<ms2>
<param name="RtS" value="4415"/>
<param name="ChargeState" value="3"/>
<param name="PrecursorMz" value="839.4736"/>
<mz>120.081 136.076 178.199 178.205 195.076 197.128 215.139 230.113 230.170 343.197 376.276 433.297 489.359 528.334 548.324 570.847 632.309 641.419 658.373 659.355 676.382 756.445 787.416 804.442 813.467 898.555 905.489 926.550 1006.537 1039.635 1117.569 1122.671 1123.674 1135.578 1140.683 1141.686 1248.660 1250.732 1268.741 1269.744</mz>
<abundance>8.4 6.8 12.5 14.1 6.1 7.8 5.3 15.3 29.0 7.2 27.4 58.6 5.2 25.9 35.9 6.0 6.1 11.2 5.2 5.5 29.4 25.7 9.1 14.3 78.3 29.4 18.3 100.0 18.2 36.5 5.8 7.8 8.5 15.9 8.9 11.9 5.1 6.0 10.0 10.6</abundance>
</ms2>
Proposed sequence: (tmt)-IGQIDGLITQLETTQQDGK(tmt)
Certainty: 99%
Theoretical neutral mass: 2515.3899 Da
Explained intensity: 91%
Bond coverage: 16 of 18
Source protein: Mitochondrial proton/calcium exchanger protein (Letm1, Q9Z2I0)
Measured neutral mass: 2515.399 Da
Residues whose order the peaks leave open: I1-Q3
Peak labels: int IT-H2O 197.128, int IT 215.139, int TQ 230.113, tag ion 230.170, int ITQ 343.197, y1 376.276, y2 433.297, b3 528.334, y3 548.324, b4 641.419, y4-H2O 658.373, y4-NH3 659.355, y4 676.382, b5 756.445, y5-NH3 787.416, y5 804.442, b6 813.467, a7 898.555, y6 905.489, b7 926.550, y7 1006.537, b8 1039.635, y8-H2O 1117.569, b9-H2O 1122.671, b9-H2O M+1 1123.674, y8 1135.578, b9 1140.683, b9 M+1 1141.686, y9 1248.660, b10-H2O 1250.732, b10 1268.741, b10 M+1 1269.744

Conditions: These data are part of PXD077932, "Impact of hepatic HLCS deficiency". The sample material stems from Mus musculus. Proteins were subjected to digestion with trypsin. The spectra come from Orbitrap Fusion Lumos, and fragmentation was by HCD.